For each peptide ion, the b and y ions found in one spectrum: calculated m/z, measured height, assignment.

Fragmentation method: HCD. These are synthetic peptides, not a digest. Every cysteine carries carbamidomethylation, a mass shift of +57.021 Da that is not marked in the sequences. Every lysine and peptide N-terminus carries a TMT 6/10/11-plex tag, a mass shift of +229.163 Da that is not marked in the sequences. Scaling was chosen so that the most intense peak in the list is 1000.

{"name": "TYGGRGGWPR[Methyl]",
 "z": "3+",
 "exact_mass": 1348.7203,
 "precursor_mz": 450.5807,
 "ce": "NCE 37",
 "msms": [[143.597,50,"y2²⁺"],[189.135,980,"y1"],[236.637,40,"y3²⁺"],[286.187,1000,"y2"],[331.218,550,"b1"],[371.709,50,"y6²⁺"],[382.716,290,"b5²⁺"],[400.220,70,"y7²⁺"],[411.227,40,"b6²⁺"],[428.730,170,"y8²⁺"],[439.738,270,"b7²⁺"],[472.267,160,"y3"],[494.281,330,"b2"],[510.262,420,"y9²⁺"],[529.288,250,"y4"],[532.777,530,"b8²⁺"],[551.303,310,"b3"],[581.304,80,"b9²⁺"],[586.310,810,"y5"],[608.324,280,"b4"],[878.468,30,"b7"],[1019.517,20,"y9"]]}

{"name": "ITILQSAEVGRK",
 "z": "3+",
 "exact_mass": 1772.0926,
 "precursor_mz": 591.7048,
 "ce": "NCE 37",
 "msms": [[266.692,20,"y2²⁺"],[295.203,40,"y3²⁺"],[343.254,400,"b1"],[344.737,500,"y4²⁺"],[376.276,290,"y1"],[409.258,30,"y5²⁺"],[444.302,270,"b2"],[444.777,60,"y6²⁺"],[488.293,90,"y7²⁺"],[552.322,120,"y8²⁺"],[557.386,550,"b3"],[589.398,70,"y3"],[608.864,270,"y9²⁺"],[665.406,260,"y10²⁺"],[670.470,460,"b4"],[688.467,80,"y4"],[699.419,100,"b11²⁺"],[715.930,1000,"y11²⁺"],[798.529,220,"b5"],[817.509,60,"y5"],[885.561,110,"b6"],[888.546,90,"y6"],[956.598,60,"b7"],[975.578,200,"y7"],[1085.640,220,"b8"],[1103.637,150,"y8"],[1184.709,20,"b9"],[1216.721,140,"y9"],[1241.730,20,"b10"],[1329.805,30,"y10"],[1430.853,30,"y11"]]}

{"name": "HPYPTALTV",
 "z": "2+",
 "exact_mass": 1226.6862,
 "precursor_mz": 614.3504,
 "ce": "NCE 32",
 "msms": [[118.086,30,"y1"],[219.134,510,"y2"],[332.218,20,"y3"],[362.703,60,"b4²⁺"],[367.229,500,"b1"],[413.226,460,"b5²⁺"],[448.745,940,"b6²⁺"],[464.282,40,"b2"],[505.287,180,"b7²⁺"],[555.811,100,"b8²⁺"],[601.356,60,"y6"],[627.345,1000,"b3"],[825.446,90,"b5"],[896.483,330,"b6"],[1009.567,170,"b7"]]}

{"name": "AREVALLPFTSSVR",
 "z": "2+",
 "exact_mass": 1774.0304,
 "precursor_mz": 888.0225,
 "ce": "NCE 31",
 "msms": [[175.119,1000,"y1"],[274.187,70,"y2"],[301.207,210,"b1"],[448.251,70,"y4"],[457.308,280,"b2"],[491.816,170,"b7²⁺"],[540.342,130,"b8²⁺"],[549.299,40,"y5"],[586.351,240,"b3"],[613.877,90,"b9²⁺"],[664.400,80,"b10²⁺"],[685.419,100,"b4"],[696.367,50,"y6"],[707.916,80,"b11²⁺"],[737.922,110,"y13²⁺"],[751.432,150,"b12²⁺"],[756.457,60,"b5"],[793.420,210,"y7"],[800.967,170,"b13²⁺"],[869.541,200,"b6"],[906.504,110,"y8"],[982.625,330,"b7"],[1019.588,60,"y9"],[1090.625,90,"y10"],[1189.694,170,"y11"],[1318.737,180,"y12"]]}

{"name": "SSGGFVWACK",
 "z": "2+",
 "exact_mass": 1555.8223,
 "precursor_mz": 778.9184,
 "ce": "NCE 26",
 "msms": [[317.202,340,"b1"],[376.276,400,"y1"],[404.234,240,"b2"],[461.256,150,"b3"],[518.277,170,"b4"],[536.306,560,"y2"],[607.344,700,"y3"],[665.346,580,"b5"],[764.414,1000,"b6"],[793.423,990,"y4"],[892.491,340,"y5"],[950.493,410,"b7"],[1021.530,350,"b8"],[1039.560,120,"y6"],[1096.581,120,"y7"],[1153.603,270,"y8"],[1181.561,150,"b9"],[1240.635,300,"y9"]]}

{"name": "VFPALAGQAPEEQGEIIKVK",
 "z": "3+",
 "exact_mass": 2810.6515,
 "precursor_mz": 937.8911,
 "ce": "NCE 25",
 "msms": [[329.239,340,"b1"],[376.276,270,"y1"],[416.805,110,"y3²⁺"],[473.347,40,"y4²⁺"],[475.344,130,"y2"],[476.307,520,"b2"],[529.889,90,"y5²⁺"],[622.921,70,"y7²⁺"],[644.397,70,"b4"],[686.950,140,"y8²⁺"],[751.471,160,"y9²⁺"],[757.481,170,"b5"],[828.518,270,"b6"],[832.602,180,"y3"],[864.519,570,"y11²⁺"],[885.540,80,"b7"],[900.038,180,"y12²⁺"],[945.686,170,"y4"],[964.067,50,"y13²⁺"],[992.578,270,"y14²⁺"],[1013.598,170,"b8"],[1028.096,260,"y15²⁺"],[1084.635,540,"b9"],[1168.683,1000,"y18²⁺"],[1169.165,860,"b18²⁺"],[1218.699,380,"b19²⁺"],[1242.217,500,"y19²⁺"],[1244.834,160,"y7"],[1310.731,60,"b11"],[1372.893,60,"y8"],[1439.773,50,"b12"],[1728.031,150,"y11"]]}

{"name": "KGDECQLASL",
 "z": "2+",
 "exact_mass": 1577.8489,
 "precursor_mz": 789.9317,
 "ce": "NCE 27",
 "msms": [[219.134,40,"y2"],[290.171,10,"y3"],[524.779,20,"b5²⁺"],[587.428,20,"b1"],[588.808,280,"b6²⁺"],[645.350,640,"b7²⁺"],[680.868,1000,"b8²⁺"],[724.384,470,"b9²⁺"],[759.477,50,"b3"],[888.519,10,"b4"],[1176.608,10,"b6"]]}

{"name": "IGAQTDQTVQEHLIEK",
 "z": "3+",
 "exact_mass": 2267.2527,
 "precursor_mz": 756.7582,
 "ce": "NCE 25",
 "msms": [[343.254,90,"b1"],[376.276,290,"y1"],[400.276,30,"b2"],[434.776,410,"y5²⁺"],[471.313,40,"b3"],[499.298,90,"y6²⁺"],[505.318,430,"y2"],[563.327,300,"y7²⁺"],[599.371,50,"b4"],[612.861,100,"y8²⁺"],[618.402,860,"y3"],[663.385,80,"y9²⁺"],[700.419,30,"b5"],[727.414,290,"y10²⁺"],[731.486,610,"y4"],[769.394,1000,"b12²⁺"],[815.446,250,"b6"],[825.936,820,"b13²⁺"],[835.452,40,"y12²⁺"],[868.545,200,"y5"],[882.478,330,"b14²⁺"],[943.505,60,"b7"],[946.999,110,"b15²⁺"],[963.510,120,"y15²⁺"],[997.588,110,"y6"],[1044.552,90,"b8"],[1125.646,120,"y7"],[1143.621,100,"b9"],[1271.679,40,"b10"],[1400.722,110,"b11"]]}

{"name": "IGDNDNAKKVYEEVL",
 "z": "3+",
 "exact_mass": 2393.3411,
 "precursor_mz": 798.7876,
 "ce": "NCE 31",
 "msms": [[132.102,49,"y1"],[231.170,98,"y2"],[343.254,394,"b1"],[400.276,853,"b2"],[515.303,1000,"b3"],[643.859,66,"b8²⁺"],[744.373,377,"b5"],[768.974,115,"y9²⁺"],[822.488,98,"b9²⁺"],[825.995,672,"y10²⁺"],[883.509,49,"y11²⁺"],[940.530,787,"y12²⁺"],[1018.075,66,"b12²⁺"],[1026.554,443,"y14²⁺"]]}

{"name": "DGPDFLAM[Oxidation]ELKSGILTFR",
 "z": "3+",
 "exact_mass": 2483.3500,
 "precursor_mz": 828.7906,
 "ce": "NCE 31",
 "msms": [[175.119,440,"y1"],[322.187,120,"y2"],[345.197,640,"b1"],[402.219,170,"b2"],[423.235,130,"y3"],[536.319,110,"y4"],[575.861,110,"y8²⁺"],[614.298,1000,"b4"],[632.403,490,"y9²⁺"],[649.403,30,"y5"],[696.924,150,"y10²⁺"],[706.425,170,"y6"],[761.367,300,"b5"],[770.442,80,"y11²⁺"],[793.457,490,"y7"],[805.961,100,"y12²⁺"],[846.458,310,"b11²⁺"],[862.503,90,"y13²⁺"],[874.451,240,"b6"],[889.974,120,"b12²⁺"],[918.484,130,"b13²⁺"],[936.037,630,"y14²⁺"],[945.488,220,"b7"],[975.026,180,"b14²⁺"],[1031.568,170,"b15²⁺"],[1042.077,110,"y16²⁺"],[1070.587,420,"y17²⁺"],[1082.092,160,"b16²⁺"],[1092.523,30,"b8"],[1150.715,150,"y8"],[1155.626,200,"b17²⁺"],[1221.566,90,"b9"],[1263.799,60,"y9"],[1392.841,60,"y10"]]}

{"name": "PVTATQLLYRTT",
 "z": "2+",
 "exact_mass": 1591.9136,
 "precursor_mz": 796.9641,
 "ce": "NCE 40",
 "msms": [[120.066,40,"y1"],[221.113,100,"y2"],[327.223,110,"b1"],[377.214,130,"y3"],[426.291,640,"b2"],[527.339,450,"b3"],[540.278,140,"y4"],[598.376,510,"b4"],[653.362,120,"y5"],[686.911,160,"b10²⁺"],[699.424,370,"b5"],[737.435,50,"b11²⁺"],[766.446,230,"y6"],[827.482,1000,"b6"],[894.504,110,"y7"],[940.567,520,"b7"],[995.552,120,"y8"],[1053.651,170,"b8"],[1066.589,200,"y9"],[1167.637,250,"y10"],[1216.714,90,"b9"],[1266.705,100,"y11"],[1372.815,40,"b10"]]}

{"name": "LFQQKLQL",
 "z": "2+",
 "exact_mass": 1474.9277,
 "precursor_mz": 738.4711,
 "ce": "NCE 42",
 "msms": [[343.254,1000,"b1"],[490.323,520,"b2"],[552.352,660,"b5²⁺"],[608.895,180,"b6²⁺"],[618.381,480,"b3"],[672.924,130,"b7²⁺"],[730.502,240,"y4"],[746.440,510,"b4"],[858.561,190,"y5"],[986.620,120,"y6"],[1133.688,260,"y7"]]}

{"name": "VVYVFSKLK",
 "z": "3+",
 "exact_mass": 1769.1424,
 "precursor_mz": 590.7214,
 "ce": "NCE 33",
 "msms": [[329.239,80,"b1"],[376.276,30,"y1"],[428.307,40,"b2"],[467.328,20,"y4²⁺"],[489.360,20,"y2"],[540.863,30,"y5²⁺"],[590.397,1000,"y6²⁺"],[641.402,30,"b7²⁺"],[671.929,60,"y7²⁺"],[690.439,20,"b4"],[697.944,20,"b8²⁺"],[721.463,100,"y8²⁺"]]}

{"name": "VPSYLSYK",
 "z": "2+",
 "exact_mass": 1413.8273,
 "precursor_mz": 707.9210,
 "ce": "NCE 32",
 "msms": [[329.239,960,"b1"],[376.276,160,"y1"],[426.291,10,"b2"],[513.323,30,"b3"],[539.339,110,"y2"],[543.805,50,"y7²⁺"],[626.371,210,"y3"],[676.387,40,"b4"],[739.455,100,"y4"],[789.471,50,"b5"],[876.503,30,"b6"],[902.518,50,"y5"],[989.551,50,"y6"],[1039.566,10,"b7"],[1086.603,1000,"y7"]]}